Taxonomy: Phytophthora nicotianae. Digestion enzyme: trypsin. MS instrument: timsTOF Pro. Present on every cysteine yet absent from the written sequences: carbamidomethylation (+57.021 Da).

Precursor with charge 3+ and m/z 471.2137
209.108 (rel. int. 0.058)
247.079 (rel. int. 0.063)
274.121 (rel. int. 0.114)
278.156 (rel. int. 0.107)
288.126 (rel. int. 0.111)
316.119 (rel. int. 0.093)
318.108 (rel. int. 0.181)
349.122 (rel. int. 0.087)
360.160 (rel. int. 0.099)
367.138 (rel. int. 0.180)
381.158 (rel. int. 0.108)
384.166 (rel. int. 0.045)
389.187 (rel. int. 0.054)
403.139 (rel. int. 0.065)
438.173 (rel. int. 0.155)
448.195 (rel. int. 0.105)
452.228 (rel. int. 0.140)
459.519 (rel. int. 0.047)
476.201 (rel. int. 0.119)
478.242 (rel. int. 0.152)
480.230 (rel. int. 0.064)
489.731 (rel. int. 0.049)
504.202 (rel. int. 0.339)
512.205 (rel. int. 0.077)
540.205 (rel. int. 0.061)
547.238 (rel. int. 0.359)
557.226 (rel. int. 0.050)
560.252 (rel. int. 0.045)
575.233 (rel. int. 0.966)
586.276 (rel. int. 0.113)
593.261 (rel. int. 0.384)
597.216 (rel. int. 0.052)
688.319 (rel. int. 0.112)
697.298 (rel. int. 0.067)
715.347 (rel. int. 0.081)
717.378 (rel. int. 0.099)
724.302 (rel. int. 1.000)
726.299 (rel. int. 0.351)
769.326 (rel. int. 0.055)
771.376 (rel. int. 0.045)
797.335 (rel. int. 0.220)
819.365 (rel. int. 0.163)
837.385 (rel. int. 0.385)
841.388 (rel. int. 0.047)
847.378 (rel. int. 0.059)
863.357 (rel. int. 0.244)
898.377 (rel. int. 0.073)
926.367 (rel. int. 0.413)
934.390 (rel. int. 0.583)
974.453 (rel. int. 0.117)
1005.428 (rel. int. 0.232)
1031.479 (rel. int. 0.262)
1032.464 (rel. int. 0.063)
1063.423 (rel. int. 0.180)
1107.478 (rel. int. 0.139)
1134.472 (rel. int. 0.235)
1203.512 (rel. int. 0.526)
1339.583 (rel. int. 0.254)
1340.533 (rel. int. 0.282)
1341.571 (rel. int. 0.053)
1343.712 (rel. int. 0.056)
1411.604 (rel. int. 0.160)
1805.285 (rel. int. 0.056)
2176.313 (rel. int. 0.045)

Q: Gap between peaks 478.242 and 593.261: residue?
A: They sit 115.019 apart, and that matches aspartate (D) (residue mass 115.027).

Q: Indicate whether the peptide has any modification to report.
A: Yes, list deamidation on N4.

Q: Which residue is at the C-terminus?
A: Lysine, symbol K.

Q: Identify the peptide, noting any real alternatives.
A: AHGN(+0.98)GHIMDAEMK
Probability correct: 95%
Not ruled out: none in contention

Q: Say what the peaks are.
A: {"209.108": "b2", "278.156": "y2", "288.126": "y5-H2O^2+", "316.119": "int(DAE)", "360.160": "int(IMD)", "367.138": "int(HGN(+0.98)G)", "381.158": "b4", "389.187": "y3-H2O", "438.173": "b5", "478.242": "y4", "547.238": "a6", "557.226": "b6-H2O", "575.233": "b6", "593.261": "y5", "688.319": "b7", "724.302": "y6", "819.365": "b8", "837.385": "y7", "934.390": "b9", "974.453": "y8", "1005.428": "b10", "1031.479": "y9", "1134.472": "b11", "1203.512": "y11"}

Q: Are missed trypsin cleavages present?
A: There are none.